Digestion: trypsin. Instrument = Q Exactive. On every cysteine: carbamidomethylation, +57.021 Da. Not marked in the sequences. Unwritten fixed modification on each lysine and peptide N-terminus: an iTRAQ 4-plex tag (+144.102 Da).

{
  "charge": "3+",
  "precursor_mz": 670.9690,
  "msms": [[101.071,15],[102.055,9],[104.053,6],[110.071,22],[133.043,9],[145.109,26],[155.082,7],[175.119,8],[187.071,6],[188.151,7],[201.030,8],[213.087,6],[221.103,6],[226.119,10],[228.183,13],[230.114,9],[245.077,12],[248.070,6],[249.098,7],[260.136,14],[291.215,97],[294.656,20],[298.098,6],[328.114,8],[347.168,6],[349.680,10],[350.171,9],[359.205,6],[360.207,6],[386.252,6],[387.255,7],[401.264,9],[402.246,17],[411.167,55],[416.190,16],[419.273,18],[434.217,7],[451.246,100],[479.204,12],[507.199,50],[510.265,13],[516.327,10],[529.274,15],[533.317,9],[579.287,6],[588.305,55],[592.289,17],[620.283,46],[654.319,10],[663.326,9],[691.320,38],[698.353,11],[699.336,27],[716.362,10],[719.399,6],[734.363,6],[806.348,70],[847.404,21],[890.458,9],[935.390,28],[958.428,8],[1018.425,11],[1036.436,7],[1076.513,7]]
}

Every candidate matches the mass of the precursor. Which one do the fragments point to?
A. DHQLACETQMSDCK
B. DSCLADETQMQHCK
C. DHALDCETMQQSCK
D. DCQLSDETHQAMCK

The answer is B.

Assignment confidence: 99%
Annotation: 101.07: Q immonium, 102.06: E immonium, 104.05: M immonium, 110.07: H immonium, 133.04: C(cam) immonium, 145.11: whole tag, 187.07: int(AD), 230.11: int(TQ), 245.08: int(DE), 248.07: int(SC), 260.14: b1, 291.22: y1, 294.66: y3^2, 298.10: int(HC), 347.17: b2, 350.17: y4-17^2, 434.22: y2-17, 451.25: y2, 479.20: a3, 507.20: b3, 588.31: y3, 592.29: a4, 620.28: b4, 663.33: a5, 691.32: b5, 698.35: y4-18, 699.34: y4-17, 716.36: y4, 806.35: b6, 847.40: y5, 935.39: b7, 958.43: y6-17, 1018.43: b8-18, 1036.44: b8, 1076.51: y7